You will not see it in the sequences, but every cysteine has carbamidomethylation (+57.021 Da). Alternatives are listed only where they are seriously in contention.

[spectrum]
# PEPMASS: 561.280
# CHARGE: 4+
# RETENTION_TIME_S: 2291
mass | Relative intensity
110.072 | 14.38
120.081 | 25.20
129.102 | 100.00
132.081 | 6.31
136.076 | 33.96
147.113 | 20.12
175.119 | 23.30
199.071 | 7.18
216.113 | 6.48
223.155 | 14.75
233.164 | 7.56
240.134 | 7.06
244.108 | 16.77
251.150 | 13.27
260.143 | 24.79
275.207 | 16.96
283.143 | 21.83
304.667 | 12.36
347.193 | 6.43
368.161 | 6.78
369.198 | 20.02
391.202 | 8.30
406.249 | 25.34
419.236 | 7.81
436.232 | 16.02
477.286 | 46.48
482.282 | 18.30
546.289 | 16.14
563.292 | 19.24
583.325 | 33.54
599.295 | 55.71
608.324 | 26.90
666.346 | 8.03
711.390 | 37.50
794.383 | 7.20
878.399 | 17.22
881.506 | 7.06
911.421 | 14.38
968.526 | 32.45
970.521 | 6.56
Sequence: DGKKYKLFYGMSSEMAMKK 0.90
Modified residues: none | Share of listed intensity explained: 42% | Cleavages seen: 6 of 18 | Source protein: GMP reductase 2 (GMPR2, Q9P2T1) | Taxon: Homo sapiens | Precursor neutral mass: 2241.091 Da | Order not fixed by the main ion series: D1-M11, S12-E14
Interpreted peaks:
m/z 120.081: immonium F
m/z 129.102: y1-H2O
m/z 136.076: immonium Y
m/z 147.113: y1
m/z 275.207: y2
m/z 283.143: b3-H2O
m/z 304.667: y5++
m/z 368.161: internal FYG
m/z 406.249: y3
m/z 477.286: y4
m/z 608.324: y5
m/z 666.346: b11++

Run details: The sample was taken from Homo sapiens. Cleavage enzyme: trypsin. Peptides were fragmented with HCD.